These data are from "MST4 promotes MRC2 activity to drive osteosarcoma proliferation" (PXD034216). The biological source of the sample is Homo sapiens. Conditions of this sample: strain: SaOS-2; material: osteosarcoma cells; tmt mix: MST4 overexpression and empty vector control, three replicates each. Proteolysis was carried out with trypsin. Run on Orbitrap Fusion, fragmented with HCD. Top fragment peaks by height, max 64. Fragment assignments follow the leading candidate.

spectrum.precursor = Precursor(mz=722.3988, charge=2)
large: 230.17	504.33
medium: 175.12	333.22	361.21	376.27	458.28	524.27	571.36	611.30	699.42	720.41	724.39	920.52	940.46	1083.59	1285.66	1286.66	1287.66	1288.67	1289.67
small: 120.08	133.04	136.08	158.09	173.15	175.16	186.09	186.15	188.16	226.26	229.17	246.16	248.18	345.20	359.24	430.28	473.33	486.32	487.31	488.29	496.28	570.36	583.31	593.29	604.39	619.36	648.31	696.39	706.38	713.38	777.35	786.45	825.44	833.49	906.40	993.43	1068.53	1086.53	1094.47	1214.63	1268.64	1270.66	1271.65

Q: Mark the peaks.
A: {"376.27": "y1", "504.33": "y2", "619.36": "y3", "720.41": "y4", "833.49": "y5", "920.52": "y6", "1083.59": "y7", "361.21": "b1", "524.27": "b2", "611.30": "b3", "724.39": "b4", "825.44": "b5", "940.46": "b6", "1068.53": "b7", "486.32": "y2-H2O", "487.31": "y2-NH3", "593.29": "b3-H2O", "706.38": "b4-H2O", "333.22": "a1", "496.28": "a2", "583.31": "a3", "696.39": "a4", "136.08": "immonium Y", "230.17": "intact tag"}

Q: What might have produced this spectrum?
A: [+229.1629]-MYSLTDQK[+229.1629] (99%)

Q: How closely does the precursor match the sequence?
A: Calc. m/z 722.3995, error -1.0 ppm.

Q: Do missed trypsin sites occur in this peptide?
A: No, none.